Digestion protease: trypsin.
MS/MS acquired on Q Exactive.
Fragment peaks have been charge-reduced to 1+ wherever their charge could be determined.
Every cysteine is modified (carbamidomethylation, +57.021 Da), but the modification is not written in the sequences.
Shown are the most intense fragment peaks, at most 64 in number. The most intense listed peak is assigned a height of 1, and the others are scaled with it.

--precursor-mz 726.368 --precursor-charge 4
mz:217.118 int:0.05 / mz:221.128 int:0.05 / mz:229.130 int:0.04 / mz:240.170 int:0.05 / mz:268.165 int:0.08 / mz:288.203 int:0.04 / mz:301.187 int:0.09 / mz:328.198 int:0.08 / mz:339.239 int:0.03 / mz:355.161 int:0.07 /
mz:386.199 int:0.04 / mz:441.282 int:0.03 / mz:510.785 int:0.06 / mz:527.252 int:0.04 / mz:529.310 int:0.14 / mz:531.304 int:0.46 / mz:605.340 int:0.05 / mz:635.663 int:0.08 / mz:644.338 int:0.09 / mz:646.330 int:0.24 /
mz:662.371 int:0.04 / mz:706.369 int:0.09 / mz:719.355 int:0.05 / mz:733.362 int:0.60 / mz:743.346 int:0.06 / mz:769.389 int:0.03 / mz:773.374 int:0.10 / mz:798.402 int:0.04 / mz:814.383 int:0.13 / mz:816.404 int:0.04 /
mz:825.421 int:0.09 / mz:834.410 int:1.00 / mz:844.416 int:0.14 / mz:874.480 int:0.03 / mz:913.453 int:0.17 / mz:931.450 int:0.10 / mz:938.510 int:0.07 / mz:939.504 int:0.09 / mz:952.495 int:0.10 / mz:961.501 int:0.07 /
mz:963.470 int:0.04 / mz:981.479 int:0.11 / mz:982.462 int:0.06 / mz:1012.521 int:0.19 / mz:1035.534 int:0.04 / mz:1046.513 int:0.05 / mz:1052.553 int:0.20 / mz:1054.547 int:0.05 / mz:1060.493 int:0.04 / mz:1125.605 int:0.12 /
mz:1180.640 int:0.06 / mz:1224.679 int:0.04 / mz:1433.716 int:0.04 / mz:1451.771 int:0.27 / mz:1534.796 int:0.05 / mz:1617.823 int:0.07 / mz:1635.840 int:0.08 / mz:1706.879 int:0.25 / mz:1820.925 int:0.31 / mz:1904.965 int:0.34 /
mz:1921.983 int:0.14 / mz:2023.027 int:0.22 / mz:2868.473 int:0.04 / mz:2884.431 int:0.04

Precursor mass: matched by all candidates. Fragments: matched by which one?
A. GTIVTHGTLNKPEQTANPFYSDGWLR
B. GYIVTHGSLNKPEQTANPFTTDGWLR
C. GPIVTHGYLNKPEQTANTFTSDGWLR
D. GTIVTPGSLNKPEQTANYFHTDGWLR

Answer: C
Count the b and y ions that match: 4 for A, 4 for B, 17 for C and 4 for D.

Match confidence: high, 99%
Annotated peaks: 229.130 is y3-NH3++, 240.170 is a3, 268.165 is b3, 288.203 is y2, 355.161 is int PEQ, 531.304 is y4, 605.340 is b6, 646.330 is y5, 733.362 is y6, 816.404 is y7-H2O, 825.421 is b8, 834.410 is y7, 938.510 is b9, 952.495 is b18-H2O++, 963.470 is y8-H2O, 981.479 is y8, 1035.534 is b10-NH3, 1052.553 is b10, 1180.640 is b11, 1534.796 is b14, 1617.823 is b15-H2O, 1635.840 is b15, 1706.879 is b16, 1820.925 is b17, 1904.965 is b18-NH3, 1921.983 is b18